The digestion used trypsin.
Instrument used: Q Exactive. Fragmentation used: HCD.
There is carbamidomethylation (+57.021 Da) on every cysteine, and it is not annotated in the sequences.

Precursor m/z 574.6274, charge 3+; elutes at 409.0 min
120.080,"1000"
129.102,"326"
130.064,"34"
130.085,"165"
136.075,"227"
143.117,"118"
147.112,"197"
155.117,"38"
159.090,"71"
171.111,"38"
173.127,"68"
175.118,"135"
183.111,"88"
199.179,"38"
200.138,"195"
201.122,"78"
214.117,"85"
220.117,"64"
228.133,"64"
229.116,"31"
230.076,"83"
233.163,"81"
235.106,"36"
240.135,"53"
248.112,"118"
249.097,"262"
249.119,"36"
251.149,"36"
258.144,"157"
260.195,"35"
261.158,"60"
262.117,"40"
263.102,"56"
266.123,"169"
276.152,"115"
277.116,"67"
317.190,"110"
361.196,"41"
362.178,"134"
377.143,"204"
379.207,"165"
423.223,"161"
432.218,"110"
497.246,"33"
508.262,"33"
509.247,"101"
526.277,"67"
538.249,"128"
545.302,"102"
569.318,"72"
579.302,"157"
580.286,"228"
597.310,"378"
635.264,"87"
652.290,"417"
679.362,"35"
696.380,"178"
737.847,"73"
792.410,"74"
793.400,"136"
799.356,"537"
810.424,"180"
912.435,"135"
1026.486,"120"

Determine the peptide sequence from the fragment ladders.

From precursor m/z 574.6274 and charge 3+, the neutral mass comes to 1720.860 Da.

Beginning at water plus a proton (19.018), read the y ions from the C-terminus:
y1 147.112: +128.094 = K
y2 276.152: +129.040 = E
y3 423.223: +147.071 = F
y4 538.249: +115.026 = D
y5 652.290: +114.041 = N
y6 799.356: +147.066 = F
y7 912.435: +113.079 = L/I
y8 1026.486: +114.051 = N
Difference between MH+ and the last y ion: 695.38 = a gap, left open

The b ladder begins at 1.007 (a proton) and is read from the N-terminus:
b2 266.123: +265.116 = a mass that would fit H + Q
b3 379.207: +113.084 = L/I
b4 526.277: +147.070 = F
b5 597.310: +71.033 = A
b6 696.380: +99.070 = V
b7 810.424: +114.044 = N

These steps get as far as (265.116 Da)LFAVNLFNDFEK, leaving the gaps open. Leu and Ile weigh the same, so both are written L.

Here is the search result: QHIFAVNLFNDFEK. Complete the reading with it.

265.116 = QH (calculated 265.117)
Peptide mass: 1720.857 Da (calculated).

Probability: 0.99
Fragment annotation: 147.112: y1; 276.152: y2; 423.223: y3; 538.249: y4; 652.290: y5; 799.356: y6; 912.435: y7; 1026.486: y8; 266.123: b2; 379.207: b3; 526.277: b4; 597.310: b5; 696.380: b6; 810.424: b7; 129.102: y1-H2O; 130.085: y1-NH3; 258.144: y2-H2O; 635.264: y5-NH3; 248.112: b2-H2O; 249.097: b2-NH3; 361.196: b3-H2O; 362.178: b3-NH3; 508.262: b4-H2O; 509.247: b4-NH3; 579.302: b5-H2O; 580.286: b5-NH3; 792.410: b7-H2O; 793.400: b7-NH3; 569.318: a5; 143.117: int. AV-CO; 171.111: int. AV; 200.138: int. NL-CO; 214.117: int. VN; 228.133: int. NL; 230.076: int. ND; 233.163: int. IF-CO; 235.106: int. DF-CO; 251.149: int. HI; 261.158: int. IF; 262.117: int. FN; 263.102: int. DF; 277.116: int. FE; 377.143: int. FND; 432.218: int. FAVN; 120.080: imm F